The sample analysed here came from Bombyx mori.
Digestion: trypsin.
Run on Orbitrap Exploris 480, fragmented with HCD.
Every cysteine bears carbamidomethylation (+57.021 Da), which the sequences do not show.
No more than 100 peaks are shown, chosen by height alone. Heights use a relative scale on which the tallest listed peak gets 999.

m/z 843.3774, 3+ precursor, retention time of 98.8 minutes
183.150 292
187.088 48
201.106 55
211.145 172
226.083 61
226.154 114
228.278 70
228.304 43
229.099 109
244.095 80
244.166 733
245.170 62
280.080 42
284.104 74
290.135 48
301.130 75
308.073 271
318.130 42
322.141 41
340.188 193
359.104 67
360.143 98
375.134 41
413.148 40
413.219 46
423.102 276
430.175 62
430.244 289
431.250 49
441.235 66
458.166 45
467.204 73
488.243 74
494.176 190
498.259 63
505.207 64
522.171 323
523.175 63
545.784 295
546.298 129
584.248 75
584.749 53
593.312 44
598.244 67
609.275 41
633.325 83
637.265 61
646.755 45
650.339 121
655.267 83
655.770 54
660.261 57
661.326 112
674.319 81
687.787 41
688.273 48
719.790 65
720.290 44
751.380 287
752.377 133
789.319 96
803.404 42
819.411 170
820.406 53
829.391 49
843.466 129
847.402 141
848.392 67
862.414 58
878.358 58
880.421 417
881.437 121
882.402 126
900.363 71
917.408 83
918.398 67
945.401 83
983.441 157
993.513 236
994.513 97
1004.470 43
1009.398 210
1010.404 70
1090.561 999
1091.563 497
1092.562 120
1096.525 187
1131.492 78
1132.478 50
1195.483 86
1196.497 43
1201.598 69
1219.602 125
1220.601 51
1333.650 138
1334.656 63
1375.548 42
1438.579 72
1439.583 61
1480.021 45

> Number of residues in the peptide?
Length: 20 residues.

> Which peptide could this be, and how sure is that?
M(ox)CDVKPMMWNEPLETGYWPK
Confidence: 0.99

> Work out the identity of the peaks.
internal PL-CO = 183.150, internal PM-CO = 201.106, internal PL = 211.145, internal NE-H2O = 226.083, y2-H2O = 226.154, internal PM = 229.099, internal NE = 244.095, y2 = 244.166, y2 M+1 = 245.170, a2 = 280.080, internal MW-CO = 290.135, internal WN = 301.130, b2 = 308.073, internal MW = 318.130, internal TGY = 322.141, internal EPL = 340.188, b3-CH4SO = 359.104, internal PMM = 360.143, internal CDV = 375.134, y3-NH3 = 413.219, b3 = 423.102, internal WNE = 430.175, y3 = 430.244, y3 M+1 = 431.250, internal PLET = 441.235, a4 = 494.176, internal PLETG = 498.259, b8^2 = 505.207, b4 = 522.171, b4 M+1 = 523.175, y9^2 = 545.784, y4 = 593.312, b9^2 = 598.244, b10-NH3^2 = 646.755, y5 = 650.339, b10^2 = 655.267, b10^2 M+1 = 655.770, internal PLETGY = 661.326, b11^2 = 719.790, b11^2 M+1 = 720.290, y6 = 751.380, y6 M+1 = 752.377, y7-H2O = 862.414, b7 = 878.358, y7 = 880.421, y14-H2O^2 = 882.402, b8-CH4SO = 945.401, y8 = 993.513, y8 M+1 = 994.513, b8 = 1009.398, b8 M+1 = 1010.404, y9 = 1090.561, y9 M+1 = 1091.563, y9 M+2 = 1092.562, b9 = 1195.483, b9 M+1 = 1196.497, y10-H2O = 1201.598, y10 = 1219.602, y10 M+1 = 1220.601, y11 = 1333.650, y11 M+1 = 1334.656, b11 = 1438.579, b11 M+1 = 1439.583

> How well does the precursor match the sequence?
Theoretical m/z 843.3754; mass error +2.3 ppm.

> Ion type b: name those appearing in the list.
b2, b3, b4, b7, b8, b9, b10 and b11.

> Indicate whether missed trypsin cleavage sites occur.
None were missed.